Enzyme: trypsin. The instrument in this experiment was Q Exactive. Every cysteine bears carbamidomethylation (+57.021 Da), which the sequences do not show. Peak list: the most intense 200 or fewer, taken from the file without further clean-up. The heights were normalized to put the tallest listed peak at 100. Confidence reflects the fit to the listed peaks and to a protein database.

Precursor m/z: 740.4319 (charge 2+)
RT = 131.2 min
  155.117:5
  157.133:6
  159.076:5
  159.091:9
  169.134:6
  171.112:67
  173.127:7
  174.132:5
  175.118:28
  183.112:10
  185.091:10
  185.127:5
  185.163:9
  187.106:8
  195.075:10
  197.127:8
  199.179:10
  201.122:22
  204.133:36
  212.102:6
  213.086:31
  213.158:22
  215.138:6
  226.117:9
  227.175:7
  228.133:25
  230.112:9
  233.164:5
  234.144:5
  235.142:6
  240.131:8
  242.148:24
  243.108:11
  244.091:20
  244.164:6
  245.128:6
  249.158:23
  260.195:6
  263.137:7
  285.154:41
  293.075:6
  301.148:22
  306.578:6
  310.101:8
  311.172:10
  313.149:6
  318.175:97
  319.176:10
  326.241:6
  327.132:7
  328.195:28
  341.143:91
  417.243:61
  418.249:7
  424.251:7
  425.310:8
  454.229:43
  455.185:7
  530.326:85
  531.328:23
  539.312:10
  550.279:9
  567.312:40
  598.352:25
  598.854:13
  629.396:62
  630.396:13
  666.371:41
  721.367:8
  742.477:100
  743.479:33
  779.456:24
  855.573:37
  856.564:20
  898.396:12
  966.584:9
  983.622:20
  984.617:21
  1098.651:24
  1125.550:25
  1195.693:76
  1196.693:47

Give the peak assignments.
171.112 is b2, 185.091 is PD-CO internal, 185.163 is LV-CO internal, 187.106 is y2-NH3, 199.179 is IL-CO internal, 204.133 is y2, 212.102 is NP internal, 213.086 is PD internal, 213.158 is LV internal, 227.175 is IL internal, 228.133 is LN internal, 242.148 is QI internal, 244.091 is DQ internal, 285.154 is b3, 301.148 is y3-NH3, 318.175 is y3, 319.176 is y3 M+1, 326.241 is ILV internal, 341.143 is PDQ internal, 417.243 is y4, 418.249 is y4 M+1, 425.310 is LVLV internal, 454.229 is PDQI internal, 455.185 is NPDQ internal, 530.326 is y5, 531.328 is y5 M+1, 567.312 is PDQIL internal, 598.352 is y11++, 598.854 is y11++ M+1, 629.396 is y6, 630.396 is y6 M+1, 742.477 is y7, 743.479 is y7 M+1, 966.584 is y9-NH3, 983.622 is y9, 984.617 is y9 M+1, 1098.651 is y10, 1195.693 is y11, 1196.693 is y11 M+1

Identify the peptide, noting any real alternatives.
1. GLNPDQILVLVNGK 99%

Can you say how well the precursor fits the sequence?
Error +2.4 ppm vs. calculated m/z 740.4301.

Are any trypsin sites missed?
The peptide contains none.